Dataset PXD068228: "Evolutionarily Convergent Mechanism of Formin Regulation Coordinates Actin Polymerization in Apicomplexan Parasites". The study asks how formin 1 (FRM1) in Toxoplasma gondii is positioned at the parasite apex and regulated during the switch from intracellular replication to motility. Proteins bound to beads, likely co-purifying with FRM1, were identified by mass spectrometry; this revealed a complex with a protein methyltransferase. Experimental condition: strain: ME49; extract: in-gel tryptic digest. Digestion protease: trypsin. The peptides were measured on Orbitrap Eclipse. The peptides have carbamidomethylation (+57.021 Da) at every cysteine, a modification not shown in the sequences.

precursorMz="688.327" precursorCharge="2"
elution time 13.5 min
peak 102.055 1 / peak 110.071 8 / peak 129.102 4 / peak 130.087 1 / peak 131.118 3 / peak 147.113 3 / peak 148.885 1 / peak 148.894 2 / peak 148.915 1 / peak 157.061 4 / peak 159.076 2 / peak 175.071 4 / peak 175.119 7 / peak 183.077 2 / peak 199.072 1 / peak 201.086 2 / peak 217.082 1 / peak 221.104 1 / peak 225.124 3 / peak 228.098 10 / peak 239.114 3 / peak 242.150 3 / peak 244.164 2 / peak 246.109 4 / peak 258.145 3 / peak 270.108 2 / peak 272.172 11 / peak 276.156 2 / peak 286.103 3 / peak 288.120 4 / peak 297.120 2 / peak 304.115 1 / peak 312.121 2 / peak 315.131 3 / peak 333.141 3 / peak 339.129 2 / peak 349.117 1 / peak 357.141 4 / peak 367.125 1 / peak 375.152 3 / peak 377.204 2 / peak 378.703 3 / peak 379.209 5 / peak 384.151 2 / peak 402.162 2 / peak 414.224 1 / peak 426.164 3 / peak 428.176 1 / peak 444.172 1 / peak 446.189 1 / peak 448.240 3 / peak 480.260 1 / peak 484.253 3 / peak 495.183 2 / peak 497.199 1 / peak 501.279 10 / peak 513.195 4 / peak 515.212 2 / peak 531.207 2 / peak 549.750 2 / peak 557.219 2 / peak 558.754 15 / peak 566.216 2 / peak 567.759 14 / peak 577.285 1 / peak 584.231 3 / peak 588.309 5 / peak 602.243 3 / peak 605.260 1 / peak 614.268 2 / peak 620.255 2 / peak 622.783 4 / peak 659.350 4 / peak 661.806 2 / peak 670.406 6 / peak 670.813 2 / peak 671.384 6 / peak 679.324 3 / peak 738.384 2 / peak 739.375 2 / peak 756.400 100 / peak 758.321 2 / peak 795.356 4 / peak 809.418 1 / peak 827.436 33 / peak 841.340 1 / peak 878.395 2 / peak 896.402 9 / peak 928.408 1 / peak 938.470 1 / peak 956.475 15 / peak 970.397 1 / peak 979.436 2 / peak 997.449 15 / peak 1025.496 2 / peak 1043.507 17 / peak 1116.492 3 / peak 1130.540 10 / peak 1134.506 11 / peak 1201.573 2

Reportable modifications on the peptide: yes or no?
No, there is none to report.

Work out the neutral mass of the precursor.
Using (m/z − 1.00728) × 2, the mass is 1374.639 Da.

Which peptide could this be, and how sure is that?
* SSASSEAPASPGTAR 0.99

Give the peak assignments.
756.400 y8; 827.436 y9; 1043.507 y11; 956.475 y10; 228.098 b3-H2O; 501.279 y5; 1130.540 y12; 175.119 y1; 588.309 y6; 246.109 b3; 659.350 y7; 288.120 int. SEA; 175.071 b2; 157.061 b2-H2O; 375.152 int. ASSE; 602.243 b7-H2O; 315.131 b4-H2O; 333.141 b4; 679.324 parent-H2O 2+; 484.253 y5-NH3; 286.103 int. SSE-H2O; 378.703 y8 2+; 620.255 b7; 531.207 b6-H2O; 159.076 int. SA; 270.108 int. SEA-H2O; 1025.496 y11-H2O; 1201.573 y13; 739.375 y8-NH3; 402.162 b5-H2O; 183.077 int. EA-H2O; 201.086 int. EA; 738.384 y8-H2O; 199.072 int. SE-H2O; 809.418 y9-H2O; 938.470 y10-H2O; 217.082 int. SE; 414.224 y9 2+; 102.055 immonium E; 304.115 int. SSE

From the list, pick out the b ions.
b2, b3, b4 and b7.

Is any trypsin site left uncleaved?
No site was missed.